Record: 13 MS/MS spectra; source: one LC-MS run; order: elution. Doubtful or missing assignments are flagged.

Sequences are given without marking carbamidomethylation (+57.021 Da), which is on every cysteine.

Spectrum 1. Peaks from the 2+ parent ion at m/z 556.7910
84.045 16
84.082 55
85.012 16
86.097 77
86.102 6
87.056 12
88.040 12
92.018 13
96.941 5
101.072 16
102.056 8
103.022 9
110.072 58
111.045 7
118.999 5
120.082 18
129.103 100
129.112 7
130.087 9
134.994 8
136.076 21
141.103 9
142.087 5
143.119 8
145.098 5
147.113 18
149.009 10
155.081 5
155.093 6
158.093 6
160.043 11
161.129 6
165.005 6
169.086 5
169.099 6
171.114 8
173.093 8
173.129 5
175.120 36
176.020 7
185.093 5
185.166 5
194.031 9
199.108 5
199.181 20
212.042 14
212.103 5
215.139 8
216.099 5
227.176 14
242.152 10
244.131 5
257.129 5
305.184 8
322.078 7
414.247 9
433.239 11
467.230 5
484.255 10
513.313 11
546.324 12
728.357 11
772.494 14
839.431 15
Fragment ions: no assignments
Putative IDs: unknown

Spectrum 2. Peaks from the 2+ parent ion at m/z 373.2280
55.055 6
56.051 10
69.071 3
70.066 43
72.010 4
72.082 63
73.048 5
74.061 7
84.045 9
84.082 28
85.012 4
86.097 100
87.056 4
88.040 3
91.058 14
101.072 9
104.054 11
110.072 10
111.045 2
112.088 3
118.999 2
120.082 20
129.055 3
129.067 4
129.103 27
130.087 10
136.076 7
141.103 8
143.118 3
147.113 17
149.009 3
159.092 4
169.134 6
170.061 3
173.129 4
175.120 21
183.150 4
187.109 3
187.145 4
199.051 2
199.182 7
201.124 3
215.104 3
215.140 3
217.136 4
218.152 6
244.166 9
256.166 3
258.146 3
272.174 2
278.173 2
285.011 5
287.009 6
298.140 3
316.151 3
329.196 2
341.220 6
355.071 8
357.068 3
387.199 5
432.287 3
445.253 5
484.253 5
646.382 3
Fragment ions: no assignments
Putative IDs: no confident match

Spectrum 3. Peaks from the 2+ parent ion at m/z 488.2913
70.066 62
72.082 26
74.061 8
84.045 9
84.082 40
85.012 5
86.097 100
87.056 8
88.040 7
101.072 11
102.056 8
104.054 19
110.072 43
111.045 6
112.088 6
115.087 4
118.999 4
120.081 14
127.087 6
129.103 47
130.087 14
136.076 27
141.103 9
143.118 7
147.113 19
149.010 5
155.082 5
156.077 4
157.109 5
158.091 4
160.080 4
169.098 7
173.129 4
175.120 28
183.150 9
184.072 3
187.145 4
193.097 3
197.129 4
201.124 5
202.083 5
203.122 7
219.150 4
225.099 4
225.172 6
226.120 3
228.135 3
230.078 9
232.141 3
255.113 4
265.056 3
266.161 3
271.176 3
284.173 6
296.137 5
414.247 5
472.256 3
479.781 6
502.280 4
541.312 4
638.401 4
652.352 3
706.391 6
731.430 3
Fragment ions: 175.120 -> y1 | 706.391 -> y6 | 638.401 -> b6 | 157.109 -> y1-H2O | 158.091 -> y1-NH3 | 479.781 -> precursor-NH3++ | 70.066 -> immonium P | 86.097 -> immonium L/I | 112.088 -> immonium R-NH3 | 136.076 -> immonium Y
Putative IDs:
1. RLPLSAYR 0.15
2. RLPIASYR 0.10
Different peptides fit this precursor.

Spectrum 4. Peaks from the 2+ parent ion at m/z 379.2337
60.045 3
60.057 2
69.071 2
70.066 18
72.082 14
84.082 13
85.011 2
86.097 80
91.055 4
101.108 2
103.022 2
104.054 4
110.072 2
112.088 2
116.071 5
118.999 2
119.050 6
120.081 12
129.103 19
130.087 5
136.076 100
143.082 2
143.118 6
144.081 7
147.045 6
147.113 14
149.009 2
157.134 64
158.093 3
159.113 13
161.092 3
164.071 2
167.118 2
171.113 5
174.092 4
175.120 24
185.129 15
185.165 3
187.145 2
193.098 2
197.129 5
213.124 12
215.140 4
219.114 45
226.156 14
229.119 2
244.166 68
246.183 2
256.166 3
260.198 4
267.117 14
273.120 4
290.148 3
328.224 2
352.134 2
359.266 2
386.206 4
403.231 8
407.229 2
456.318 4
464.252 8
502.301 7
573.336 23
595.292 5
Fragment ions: 175.120 -> y1 | 290.148 -> y2 | 403.231 -> y3 | 502.301 -> y4 | 573.336 -> y5 | 185.129 -> b2 | 256.166 -> b3 | 158.093 -> y1-NH3 | 273.120 -> y2-NH3 | 386.206 -> y3-NH3 | 167.118 -> b2-H2O | 157.134 -> a2 | 72.082 -> immonium V | 86.097 -> immonium L/I | 112.088 -> immonium R-NH3
Putative IDs:
1. AIAVLDR 0.70

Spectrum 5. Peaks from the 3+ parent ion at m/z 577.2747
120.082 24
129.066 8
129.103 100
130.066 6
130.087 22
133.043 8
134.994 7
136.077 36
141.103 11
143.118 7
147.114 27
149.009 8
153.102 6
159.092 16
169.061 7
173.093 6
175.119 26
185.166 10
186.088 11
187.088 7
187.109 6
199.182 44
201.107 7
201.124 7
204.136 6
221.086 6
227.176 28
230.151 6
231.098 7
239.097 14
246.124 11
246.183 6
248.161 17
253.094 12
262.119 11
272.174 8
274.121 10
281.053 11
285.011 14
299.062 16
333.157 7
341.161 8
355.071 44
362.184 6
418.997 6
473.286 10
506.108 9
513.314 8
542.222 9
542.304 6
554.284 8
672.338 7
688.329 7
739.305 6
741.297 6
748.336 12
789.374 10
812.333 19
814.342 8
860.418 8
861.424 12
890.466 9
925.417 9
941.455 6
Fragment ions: 147.114 -> y1 | 248.161 -> y2 | 688.329 -> y6 | 789.374 -> y7 | 860.418 -> y8 | 274.121 -> b2 | 129.103 -> y1-H2O | 130.087 -> y1-NH3 | 230.151 -> y2-H2O | 173.093 -> y3-H2O++ | 739.305 -> b6-H2O | 246.124 -> a2 | 159.092 -> immonium W
Putative IDs:
1. SWQHSMLATSTHDTK 0.90

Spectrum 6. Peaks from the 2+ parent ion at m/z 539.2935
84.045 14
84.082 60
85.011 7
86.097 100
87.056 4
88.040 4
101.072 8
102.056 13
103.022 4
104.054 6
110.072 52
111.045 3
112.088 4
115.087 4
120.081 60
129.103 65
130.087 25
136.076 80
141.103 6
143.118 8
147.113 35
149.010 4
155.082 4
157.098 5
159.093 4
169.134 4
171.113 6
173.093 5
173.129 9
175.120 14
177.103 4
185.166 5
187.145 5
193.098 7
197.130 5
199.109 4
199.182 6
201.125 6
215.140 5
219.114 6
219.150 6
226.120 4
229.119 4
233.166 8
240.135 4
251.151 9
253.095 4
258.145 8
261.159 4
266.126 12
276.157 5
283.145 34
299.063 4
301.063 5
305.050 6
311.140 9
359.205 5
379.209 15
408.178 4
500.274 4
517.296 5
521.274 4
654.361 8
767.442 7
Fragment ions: 147.113 -> y1 | 276.157 -> y2 | 517.296 -> y4 | 654.361 -> y5 | 767.442 -> y6 | 311.140 -> b2 | 129.103 -> y1-H2O | 130.087 -> y1-NH3 | 258.145 -> y2-H2O | 500.274 -> y4-NH3 | 283.145 -> a2 | 233.166 -> FL-CO internal | 251.151 -> LH internal | 261.159 -> FL internal | 266.126 -> HQ internal | 379.209 -> LHQ internal | 84.045 -> immonium E-H2O | 84.082 -> immonium K-NH3 | 86.097 -> immonium L/I | 101.072 -> immonium Q | 102.056 -> immonium E | 110.072 -> immonium H | 120.081 -> immonium F | 136.076 -> immonium Y
Putative IDs:
1. YFLHQIEK 0.70

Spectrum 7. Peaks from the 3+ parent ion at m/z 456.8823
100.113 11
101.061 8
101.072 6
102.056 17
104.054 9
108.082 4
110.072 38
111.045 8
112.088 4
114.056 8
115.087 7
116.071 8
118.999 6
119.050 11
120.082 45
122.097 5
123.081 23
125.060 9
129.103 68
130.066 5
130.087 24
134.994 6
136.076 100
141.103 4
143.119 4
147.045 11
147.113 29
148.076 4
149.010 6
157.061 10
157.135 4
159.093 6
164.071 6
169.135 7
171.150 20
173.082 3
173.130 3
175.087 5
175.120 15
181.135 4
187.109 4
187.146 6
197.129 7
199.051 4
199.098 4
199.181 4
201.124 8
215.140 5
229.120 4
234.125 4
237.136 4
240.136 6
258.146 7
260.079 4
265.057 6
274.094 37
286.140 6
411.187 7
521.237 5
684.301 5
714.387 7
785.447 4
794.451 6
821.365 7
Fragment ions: 147.113 -> y1 | 521.237 -> y4 | 684.301 -> y5 | 821.365 -> y6 | 411.187 -> y6++ | 129.103 -> y1-H2O | 130.087 -> y1-NH3 | 258.146 -> y2-H2O | 130.066 -> y2-NH3++ | 286.140 -> GDI internal | 102.056 -> immonium E | 104.054 -> immonium M | 110.072 -> immonium H | 136.076 -> immonium Y
Putative IDs:
1. YGDIVHYMNEK 0.85

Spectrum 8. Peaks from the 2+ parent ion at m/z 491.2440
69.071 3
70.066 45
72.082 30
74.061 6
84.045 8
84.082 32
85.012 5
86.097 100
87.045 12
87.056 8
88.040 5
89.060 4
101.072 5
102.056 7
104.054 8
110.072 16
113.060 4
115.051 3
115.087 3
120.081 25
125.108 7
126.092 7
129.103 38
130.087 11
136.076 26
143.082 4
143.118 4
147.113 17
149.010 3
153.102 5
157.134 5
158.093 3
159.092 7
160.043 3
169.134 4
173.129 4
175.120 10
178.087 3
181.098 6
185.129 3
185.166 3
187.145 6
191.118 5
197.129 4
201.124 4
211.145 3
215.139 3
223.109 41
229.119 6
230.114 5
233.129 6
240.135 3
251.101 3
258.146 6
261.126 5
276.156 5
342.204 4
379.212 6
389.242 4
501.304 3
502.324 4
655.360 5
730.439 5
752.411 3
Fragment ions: 175.120 -> y1 | 379.212 -> y3 | 655.360 -> y5 | 752.411 -> y6 | 115.051 -> b2 | 158.093 -> y1-NH3 | 87.056 -> a2 | 70.066 -> immonium P | 86.097 -> immonium L/I | 88.040 -> immonium D | 120.081 -> immonium F | 136.076 -> immonium Y
Putative IDs:
1. GGDPYIFGR 0.60

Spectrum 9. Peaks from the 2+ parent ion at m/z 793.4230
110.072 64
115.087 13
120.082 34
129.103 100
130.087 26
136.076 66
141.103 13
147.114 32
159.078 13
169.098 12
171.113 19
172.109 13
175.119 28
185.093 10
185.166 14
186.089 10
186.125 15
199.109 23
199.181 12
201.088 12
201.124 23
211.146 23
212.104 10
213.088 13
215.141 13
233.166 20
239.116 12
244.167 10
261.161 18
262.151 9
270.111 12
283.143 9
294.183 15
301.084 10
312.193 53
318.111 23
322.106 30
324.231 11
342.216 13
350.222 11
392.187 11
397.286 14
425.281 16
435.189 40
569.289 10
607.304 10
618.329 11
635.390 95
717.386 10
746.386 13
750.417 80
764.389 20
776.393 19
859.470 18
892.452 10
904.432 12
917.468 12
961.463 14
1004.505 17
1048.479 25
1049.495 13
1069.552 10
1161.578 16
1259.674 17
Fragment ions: no assignments
Putative IDs: not identified

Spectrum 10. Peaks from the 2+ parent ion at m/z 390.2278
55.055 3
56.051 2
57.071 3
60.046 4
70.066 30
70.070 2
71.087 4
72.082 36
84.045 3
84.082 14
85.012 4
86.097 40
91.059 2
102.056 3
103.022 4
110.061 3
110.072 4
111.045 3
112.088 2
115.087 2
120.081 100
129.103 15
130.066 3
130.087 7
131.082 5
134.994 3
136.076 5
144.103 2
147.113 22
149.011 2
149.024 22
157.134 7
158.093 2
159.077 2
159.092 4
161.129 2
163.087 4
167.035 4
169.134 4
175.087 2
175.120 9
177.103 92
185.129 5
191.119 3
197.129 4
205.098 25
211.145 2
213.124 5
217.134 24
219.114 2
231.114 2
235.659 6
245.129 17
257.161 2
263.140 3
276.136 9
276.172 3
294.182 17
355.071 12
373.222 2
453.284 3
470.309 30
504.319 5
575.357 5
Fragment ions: no assignments
Putative IDs: no confident match

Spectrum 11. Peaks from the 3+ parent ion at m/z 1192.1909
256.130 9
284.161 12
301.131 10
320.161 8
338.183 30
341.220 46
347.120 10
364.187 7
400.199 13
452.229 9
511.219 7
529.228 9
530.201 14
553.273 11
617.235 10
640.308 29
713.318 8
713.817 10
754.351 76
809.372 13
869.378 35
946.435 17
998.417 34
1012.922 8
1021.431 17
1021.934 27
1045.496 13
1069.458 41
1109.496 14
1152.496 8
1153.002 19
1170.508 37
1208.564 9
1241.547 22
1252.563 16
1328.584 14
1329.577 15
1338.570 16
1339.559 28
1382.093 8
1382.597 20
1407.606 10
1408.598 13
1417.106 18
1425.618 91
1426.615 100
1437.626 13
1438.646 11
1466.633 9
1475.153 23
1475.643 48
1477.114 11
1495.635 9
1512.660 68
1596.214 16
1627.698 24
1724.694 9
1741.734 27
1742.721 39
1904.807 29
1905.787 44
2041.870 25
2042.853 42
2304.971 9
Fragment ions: no assignments
Putative IDs: not identified

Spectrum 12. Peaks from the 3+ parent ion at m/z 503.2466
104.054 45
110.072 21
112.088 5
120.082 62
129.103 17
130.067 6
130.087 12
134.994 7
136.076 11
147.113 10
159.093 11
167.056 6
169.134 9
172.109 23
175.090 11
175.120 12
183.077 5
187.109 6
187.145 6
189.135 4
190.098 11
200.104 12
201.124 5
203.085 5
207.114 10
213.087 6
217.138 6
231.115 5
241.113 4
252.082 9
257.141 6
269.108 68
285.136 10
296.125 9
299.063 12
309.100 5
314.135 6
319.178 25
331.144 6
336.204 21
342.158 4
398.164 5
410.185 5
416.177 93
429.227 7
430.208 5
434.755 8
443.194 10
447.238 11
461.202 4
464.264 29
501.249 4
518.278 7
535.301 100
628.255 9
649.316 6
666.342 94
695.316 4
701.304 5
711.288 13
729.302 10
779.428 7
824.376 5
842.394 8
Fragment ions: 175.120 -> y1 | 842.394 -> y6 | 464.264 -> b4 | 535.301 -> b5 | 666.342 -> b6 | 779.428 -> b7 | 447.238 -> b4-NH3 | 518.278 -> b5-NH3 | 649.316 -> b6-NH3 | 104.054 -> immonium M | 110.072 -> immonium H | 112.088 -> immonium R-NH3
Putative IDs:
1. HIVNAMLQCHER 0.30

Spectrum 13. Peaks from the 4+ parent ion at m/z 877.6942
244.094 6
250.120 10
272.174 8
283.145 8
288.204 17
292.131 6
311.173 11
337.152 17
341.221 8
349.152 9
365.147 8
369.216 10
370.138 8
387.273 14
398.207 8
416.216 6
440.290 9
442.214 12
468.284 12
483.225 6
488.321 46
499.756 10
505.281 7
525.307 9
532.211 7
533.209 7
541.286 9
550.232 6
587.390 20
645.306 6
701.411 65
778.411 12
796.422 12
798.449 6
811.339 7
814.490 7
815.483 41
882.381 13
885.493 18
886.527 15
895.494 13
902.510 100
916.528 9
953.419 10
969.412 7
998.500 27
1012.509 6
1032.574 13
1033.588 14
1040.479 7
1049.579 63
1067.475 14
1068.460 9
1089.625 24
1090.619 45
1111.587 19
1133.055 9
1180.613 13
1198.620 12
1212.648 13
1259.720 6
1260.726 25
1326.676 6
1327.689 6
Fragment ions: no assignments
Putative IDs: unknown

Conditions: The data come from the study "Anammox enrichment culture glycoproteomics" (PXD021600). Species listed for the study: Candidatus Kuenenia stuttgartensis and Candidatus Brocadia sapporoensis. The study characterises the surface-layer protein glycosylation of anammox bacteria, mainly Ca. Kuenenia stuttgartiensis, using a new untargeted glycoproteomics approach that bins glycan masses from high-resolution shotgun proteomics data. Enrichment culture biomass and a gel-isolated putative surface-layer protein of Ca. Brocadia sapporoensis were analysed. Conditions of this sample: material: enrichment culture biomass. Protease used: trypsin. Mass spectrometer Q Exactive, fragmentation HCD.